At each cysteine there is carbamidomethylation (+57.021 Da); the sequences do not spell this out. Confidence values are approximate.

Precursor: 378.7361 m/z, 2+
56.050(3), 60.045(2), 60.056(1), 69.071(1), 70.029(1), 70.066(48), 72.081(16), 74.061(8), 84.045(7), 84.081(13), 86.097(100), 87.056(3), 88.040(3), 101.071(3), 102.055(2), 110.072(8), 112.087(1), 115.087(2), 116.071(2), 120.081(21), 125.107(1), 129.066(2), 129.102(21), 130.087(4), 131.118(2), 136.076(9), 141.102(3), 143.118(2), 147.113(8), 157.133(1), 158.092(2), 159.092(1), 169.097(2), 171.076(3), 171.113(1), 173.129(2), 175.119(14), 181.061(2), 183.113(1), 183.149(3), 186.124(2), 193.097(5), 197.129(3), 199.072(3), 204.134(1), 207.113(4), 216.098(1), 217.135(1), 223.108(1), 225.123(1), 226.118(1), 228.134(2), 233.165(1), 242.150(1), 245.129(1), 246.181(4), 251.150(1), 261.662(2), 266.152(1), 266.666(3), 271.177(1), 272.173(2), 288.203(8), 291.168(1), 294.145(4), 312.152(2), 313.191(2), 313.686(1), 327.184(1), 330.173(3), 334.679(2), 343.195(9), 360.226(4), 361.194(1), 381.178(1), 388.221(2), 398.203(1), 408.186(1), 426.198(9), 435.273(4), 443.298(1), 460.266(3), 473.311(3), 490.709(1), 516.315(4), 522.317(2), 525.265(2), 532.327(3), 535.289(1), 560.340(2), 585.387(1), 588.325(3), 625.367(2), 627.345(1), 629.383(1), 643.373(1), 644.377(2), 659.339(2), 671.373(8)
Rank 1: not identified
Measured neutral mass: 755.458 Da

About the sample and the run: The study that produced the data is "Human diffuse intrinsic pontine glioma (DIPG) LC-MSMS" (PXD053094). Sample origin: Homo sapiens. Peptides were generated by digestion with trypsin. Setup: Q Exactive HF, HCD.